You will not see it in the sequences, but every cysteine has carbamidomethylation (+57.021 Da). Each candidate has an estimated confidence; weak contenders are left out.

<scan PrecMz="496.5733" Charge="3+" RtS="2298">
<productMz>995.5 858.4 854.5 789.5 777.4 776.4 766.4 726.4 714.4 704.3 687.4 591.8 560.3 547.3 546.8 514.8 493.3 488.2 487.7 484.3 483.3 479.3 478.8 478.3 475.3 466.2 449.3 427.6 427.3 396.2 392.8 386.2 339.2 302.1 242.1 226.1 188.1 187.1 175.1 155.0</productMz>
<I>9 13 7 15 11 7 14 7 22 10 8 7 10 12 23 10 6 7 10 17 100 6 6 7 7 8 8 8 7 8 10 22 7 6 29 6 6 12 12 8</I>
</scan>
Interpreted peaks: 175.1 is y1; 386.2 is y4; 483.3 is y5; 687.4 is y7; 392.8 is y8 2+; 995.5 is y11; 546.8 is y12 2+; 242.1 is b3; 339.2 is b4; 396.2 is b5; 493.3 is b6; 704.3 is b9; 858.4 is b11; 466.2 is y5-NH3; 475.3 is b6-H2O; 484.3 is y5 isotope
Proposed sequence: SGPPGPPGGPGM[+15.9949]PPGGR (0.99)
Mods: oxidation on M12 | Elemental formula: C63H98N20O20S | Theoretical neutral mass: 1486.6987 Da | Precursor error: -0.4 ppm | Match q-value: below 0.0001 | Source protein: Far upstream element-binding protein 2 (KHSRP, Q92945) | Protein's organism: Homo sapiens | Measured neutral mass: 1486.698 Da | Residues whose order the peaks leave open: S1-P3, P7-G9, P14-G16

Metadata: The sample under study is from Homo sapiens. Proteins were proteolysed with trypsin. Spectra were acquired by HCD fragmentation; the instrument was Orbitrap Fusion Lumos. Low-resolution MS/MS; allow 0.5 m/z on fragment masses.